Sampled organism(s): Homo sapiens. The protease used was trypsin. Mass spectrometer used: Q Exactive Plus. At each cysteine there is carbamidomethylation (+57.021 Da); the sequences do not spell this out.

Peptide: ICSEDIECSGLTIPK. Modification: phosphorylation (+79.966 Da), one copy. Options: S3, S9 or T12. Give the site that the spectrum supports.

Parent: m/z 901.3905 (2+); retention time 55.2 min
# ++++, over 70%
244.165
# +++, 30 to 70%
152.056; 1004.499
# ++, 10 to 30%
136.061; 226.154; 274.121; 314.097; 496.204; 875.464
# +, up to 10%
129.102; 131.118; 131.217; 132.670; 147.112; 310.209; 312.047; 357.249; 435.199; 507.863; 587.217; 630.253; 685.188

Result: site S3, ICS(ph)EDIECSGLTIPK. The assignment to S3 agrees with b5 at 685.188, y8 at 875.464 and y9 at 1004.499, while the assignment to S9 does not. Evidence: b5 at 685.188, y8 at 875.464 and y9 at 1004.499. Fits S3. Does not fit T12.

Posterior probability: 0.99
What each peak is:
129.102,y1-H2O
147.112,y1
226.154,y2-H2O
244.165,y2
274.121,b2
357.249,y3
587.217,b5-H3PO4
685.188,b5
875.464,y8
1004.499,y9